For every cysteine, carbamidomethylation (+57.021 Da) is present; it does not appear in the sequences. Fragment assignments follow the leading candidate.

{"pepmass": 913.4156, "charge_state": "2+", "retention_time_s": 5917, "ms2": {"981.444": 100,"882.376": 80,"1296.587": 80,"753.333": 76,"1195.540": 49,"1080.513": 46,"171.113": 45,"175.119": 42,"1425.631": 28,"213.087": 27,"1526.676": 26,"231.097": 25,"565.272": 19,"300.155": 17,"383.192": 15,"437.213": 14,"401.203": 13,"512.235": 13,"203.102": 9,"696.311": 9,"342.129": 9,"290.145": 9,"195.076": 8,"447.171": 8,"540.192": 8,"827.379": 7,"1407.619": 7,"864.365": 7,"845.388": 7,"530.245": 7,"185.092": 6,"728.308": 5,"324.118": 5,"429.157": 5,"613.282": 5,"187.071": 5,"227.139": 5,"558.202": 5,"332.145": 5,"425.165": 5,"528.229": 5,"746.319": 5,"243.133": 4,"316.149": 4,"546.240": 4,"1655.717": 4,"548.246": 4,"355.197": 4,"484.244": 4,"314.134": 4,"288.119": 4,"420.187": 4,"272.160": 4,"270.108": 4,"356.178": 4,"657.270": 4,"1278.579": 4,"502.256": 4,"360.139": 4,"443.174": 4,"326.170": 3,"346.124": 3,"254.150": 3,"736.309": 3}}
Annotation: 175.119 (y1+ +R), 290.145 (y2+ +D), 437.213 (y3+ +F), 565.272 (y4+ +Q), 696.311 (y5+ +M), 753.333 (y6+ +G), 882.376 (y7+ +E), 981.444 (y8+ +V), 1080.513 (y9+ +V), 1195.540 (y10+ +D), 1296.587 (y11+ +T), 1425.631 (y12+ +E), 1526.676 (y13+ +T), 1655.717 (y14+ +E), 171.113 (b2+ +GL), 300.155 (b3+ +E), 401.203 (b4+ +T), 530.245 (b5+ +E), 746.319 (b7+ +TD), 845.388 (b8+ +V), 420.187 (y3-NH3+), 548.246 (y4-NH3+), 736.309 (y6-NH3+), 864.365 (y7-H2O+), 1278.579 (y11-H2O+), 1407.619 (y12-H2O+), 383.192 (b4-H2O+), 512.235 (b5-H2O+), 613.282 (b6-H2O+), 728.308 (b7-H2O+), 827.379 (b8-H2O+), 272.160 (a3+), 187.071 (int EG), 203.102 (int ET-CO), 213.087 (int ET-H2O), 231.097 (int ET), 243.133 (int LE), 314.134 (int TET-H2O), 316.149 (int TDV), 332.145 (int TET), 342.129 (int ETE-H2O), 346.124 (int ETD), 360.139 (int ETE), 447.171 (int TETD)
Peptide call: GLETETDVVEGMQFDR (99%)
Modified residues: none; Mass error: -1.8 ppm; Intensity explained: 90%; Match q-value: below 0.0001; Residues the ladder does not order: G1-L2

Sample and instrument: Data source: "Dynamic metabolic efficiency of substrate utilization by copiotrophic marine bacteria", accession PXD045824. The study's record names Alteromonas macleodii and Ruegeria pomeroyi DSS-3. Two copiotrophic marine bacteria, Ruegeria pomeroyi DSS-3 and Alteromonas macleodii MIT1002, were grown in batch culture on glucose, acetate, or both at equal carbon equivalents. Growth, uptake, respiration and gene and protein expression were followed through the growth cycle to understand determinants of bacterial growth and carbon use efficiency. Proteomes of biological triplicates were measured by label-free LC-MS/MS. Experimental condition: strain: DSS-3; material: cells; medium: acetate. Digestion was done with trypsin. Data acquired on Orbitrap Fusion.